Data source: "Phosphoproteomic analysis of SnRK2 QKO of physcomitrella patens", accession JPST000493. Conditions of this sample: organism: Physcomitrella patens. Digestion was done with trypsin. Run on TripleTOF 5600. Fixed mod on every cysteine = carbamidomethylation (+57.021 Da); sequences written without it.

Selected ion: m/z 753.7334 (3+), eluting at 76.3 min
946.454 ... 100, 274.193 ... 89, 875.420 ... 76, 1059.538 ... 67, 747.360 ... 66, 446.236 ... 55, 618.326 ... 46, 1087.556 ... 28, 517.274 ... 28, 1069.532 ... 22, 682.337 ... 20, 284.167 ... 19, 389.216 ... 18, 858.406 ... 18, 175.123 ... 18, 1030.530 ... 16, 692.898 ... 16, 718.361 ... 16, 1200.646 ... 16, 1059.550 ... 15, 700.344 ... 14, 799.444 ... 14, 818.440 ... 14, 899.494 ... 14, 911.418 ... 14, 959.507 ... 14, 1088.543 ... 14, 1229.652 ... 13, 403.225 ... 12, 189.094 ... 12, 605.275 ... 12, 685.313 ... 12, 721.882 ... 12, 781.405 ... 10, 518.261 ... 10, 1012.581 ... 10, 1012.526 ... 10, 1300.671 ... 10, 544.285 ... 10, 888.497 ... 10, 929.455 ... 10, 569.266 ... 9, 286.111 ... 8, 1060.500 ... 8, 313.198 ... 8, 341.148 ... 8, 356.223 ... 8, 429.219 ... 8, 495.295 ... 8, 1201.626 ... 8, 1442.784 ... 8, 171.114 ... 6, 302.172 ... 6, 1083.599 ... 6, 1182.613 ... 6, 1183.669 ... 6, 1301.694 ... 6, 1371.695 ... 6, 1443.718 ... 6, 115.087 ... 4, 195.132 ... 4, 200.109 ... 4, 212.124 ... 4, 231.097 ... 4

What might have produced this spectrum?
STLTDSLVAAAGIIAQETAGDVR
P(correct): 99%

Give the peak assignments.
171.114 is int. VA, 231.097 is int. ET, 302.172 is b3, 389.216 is y3, 403.225 is b4, 446.236 is y4, 517.274 is y5, 605.275 is b6, 618.326 is y6, 700.344 is b7-H2O, 718.361 is b7, 721.882 is y15++, 747.360 is y7, 858.406 is y8-NH3, 875.420 is y8, 946.454 is y9, 959.507 is b10, 1012.526 is b11-H2O, 1030.530 is b11, 1059.538 is y10, 1069.532 is b12-H2O, 1087.556 is b12, 1200.646 is b13, 1229.652 is y12, 1300.671 is y13, 1442.784 is y15

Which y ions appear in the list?
y3, y4, y5, y6, y7, y8, y9, y10, y12, y13 and y15.

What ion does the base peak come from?
Identity of m/z 946.454: y9 - the last 9 residues (AQETAGDVR), charge 1+.

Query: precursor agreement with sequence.
Theory gives m/z 753.7324; the error is then +1.3 ppm.